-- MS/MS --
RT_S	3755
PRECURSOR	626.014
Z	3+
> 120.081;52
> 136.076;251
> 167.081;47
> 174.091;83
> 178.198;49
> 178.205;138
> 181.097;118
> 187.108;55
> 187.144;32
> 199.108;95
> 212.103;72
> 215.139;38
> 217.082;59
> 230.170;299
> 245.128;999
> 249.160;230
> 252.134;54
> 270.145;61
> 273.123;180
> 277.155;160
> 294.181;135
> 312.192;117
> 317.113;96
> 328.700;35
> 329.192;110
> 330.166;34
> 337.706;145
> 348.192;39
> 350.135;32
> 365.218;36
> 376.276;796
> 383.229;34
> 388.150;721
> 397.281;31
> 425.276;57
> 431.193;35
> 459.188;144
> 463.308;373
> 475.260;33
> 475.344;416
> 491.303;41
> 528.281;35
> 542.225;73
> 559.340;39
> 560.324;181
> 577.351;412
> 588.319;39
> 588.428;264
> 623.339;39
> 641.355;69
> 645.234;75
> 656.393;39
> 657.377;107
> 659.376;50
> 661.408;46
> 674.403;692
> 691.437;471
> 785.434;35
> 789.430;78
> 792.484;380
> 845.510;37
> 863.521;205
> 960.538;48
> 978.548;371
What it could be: {"YLAPTILTDVDPNSK[TMT6plex]": "almost certain, 99%"}
Modifications: a TMT 6/10/11-plex tag on K15
Chemical formula: C82[13C]4H139N18[15N]O27
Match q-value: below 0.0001
Precursor neutral mass: 1875.020 Da
Fragment matches: 136.076 is imm Y, 230.170 is tag ion, 249.160 is a2, 252.134 is int. APT-H2O, 270.145 is int. APT, 277.155 is b2, 294.181 is int. PTI-H2O, 312.192 is int. PTI, 328.700 is y4-H2O++, 329.192 is y4-NH3++, 330.166 is int. LTD, 337.706 is y4++, 348.192 is b3, 376.276 is y1, 383.229 is int. LAPT, 425.276 is int. PTIL, 463.308 is y2, 528.281 is b5-H2O, 559.340 is y3-H2O, 560.324 is y3-NH3, 577.351 is y3, 641.355 is int. PTILTD, 656.393 is y4-H2O, 657.377 is y4-NH3, 659.376 is b6, 674.403 is y4, 789.430 is y5

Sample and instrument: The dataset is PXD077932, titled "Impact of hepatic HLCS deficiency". Source organism: Mus musculus. Conditions of this sample: run type: fraction series; material: liver; genotype: Hlcs floxed; time: 24 h fasted; tmt mix: eGFP-injected control and iCre-injected Hlcs liver knockout; fraction: 14. The digest was prepared with trypsin. MS2 spectra: HCD, acquired on Orbitrap Fusion Lumos.